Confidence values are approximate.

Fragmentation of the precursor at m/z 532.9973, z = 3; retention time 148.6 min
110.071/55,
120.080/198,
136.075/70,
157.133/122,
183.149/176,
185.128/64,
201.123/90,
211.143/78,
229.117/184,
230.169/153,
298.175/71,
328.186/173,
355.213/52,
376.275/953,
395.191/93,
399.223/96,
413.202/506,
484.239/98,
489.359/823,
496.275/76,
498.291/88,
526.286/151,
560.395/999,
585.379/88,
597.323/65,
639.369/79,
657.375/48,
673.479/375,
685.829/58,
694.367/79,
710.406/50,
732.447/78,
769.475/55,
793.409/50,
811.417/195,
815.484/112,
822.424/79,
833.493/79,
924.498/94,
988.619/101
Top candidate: LDVAPISDIIAIK[+229.1629]
P(correct): 0.99
Error: -0.0 ppm
Intensity explained: 80%
Bond coverage: 10 of 12
Species: Felis catus
Neutral mass: 1595.970 Da
Peak assignments:
110.071/55 <none>,
120.080/198 <none>,
136.075/70 <none>,
157.133/122 <internal IA-CO>,
183.149/176 <internal PI-CO>,
185.128/64 <internal IA>,
201.123/90 <a2>,
211.143/78 <internal PI>,
229.117/184 <b2>,
230.169/153 <tag ion>,
298.175/71 <internal PIS>,
328.186/173 <b3>,
355.213/52 <none>,
376.275/953 <y1>,
395.191/93 <none>,
399.223/96 <b4>,
413.202/506 <internal PISD>,
484.239/98 <none>,
489.359/823 <y2>,
496.275/76 <b5>,
498.291/88 <none>,
526.286/151 <internal PISDI>,
560.395/999 <y3>,
585.379/88 <none>,
597.323/65 <none>,
639.369/79 <internal PISDII>,
657.375/48 <none>,
673.479/375 <y4>,
685.829/58 <none>,
694.367/79 <none>,
710.406/50 <none>,
732.447/78 <none>,
769.475/55 <none>,
793.409/50 <b8-H2O>,
811.417/195 <b8>,
815.484/112 <none>,
822.424/79 <none>,
833.493/79 <none>,
924.498/94 <b9>,
988.619/101 <y7>

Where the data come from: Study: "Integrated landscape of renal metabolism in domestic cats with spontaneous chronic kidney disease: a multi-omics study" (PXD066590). Species of origin: Felis catus. The peptides come from proteins digested with trypsin. Data acquired on Orbitrap Fusion Lumos.